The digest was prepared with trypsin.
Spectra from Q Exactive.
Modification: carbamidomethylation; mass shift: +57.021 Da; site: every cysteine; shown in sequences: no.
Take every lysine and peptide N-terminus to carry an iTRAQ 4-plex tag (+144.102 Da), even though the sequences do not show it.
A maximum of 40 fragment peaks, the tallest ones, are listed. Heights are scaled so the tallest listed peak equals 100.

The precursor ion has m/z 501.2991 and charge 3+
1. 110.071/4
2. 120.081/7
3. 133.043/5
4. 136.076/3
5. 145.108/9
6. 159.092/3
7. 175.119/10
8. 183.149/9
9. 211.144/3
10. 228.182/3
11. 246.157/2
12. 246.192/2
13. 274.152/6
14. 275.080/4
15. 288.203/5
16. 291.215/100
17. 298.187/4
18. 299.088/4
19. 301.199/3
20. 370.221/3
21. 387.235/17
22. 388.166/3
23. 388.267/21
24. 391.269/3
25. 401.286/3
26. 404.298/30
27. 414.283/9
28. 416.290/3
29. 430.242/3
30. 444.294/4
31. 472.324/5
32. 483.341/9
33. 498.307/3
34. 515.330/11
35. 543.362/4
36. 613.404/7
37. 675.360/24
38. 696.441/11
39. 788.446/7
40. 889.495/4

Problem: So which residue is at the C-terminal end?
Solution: It is arginine (R).

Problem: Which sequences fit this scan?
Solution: ELILTLCNLIR
Estimated probability: 99%

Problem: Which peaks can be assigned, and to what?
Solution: 175.119 (y1 +R); 288.203 (y2 +I); 401.286 (y3 +L); 515.330 (y4 +N); 675.360 (y5 +C); 788.446 (y6 +L); 889.495 (y7 +T); 274.152 (b1 +E); 387.235 (b2 +L); 613.404 (b4 +IL); 498.307 (y4-NH3); 696.441 (b5-H2O); 246.157 (a1); 472.324 (a3); 388.166 (internal LCN); 133.043 (immonium C(cam)); 145.108 (whole tag)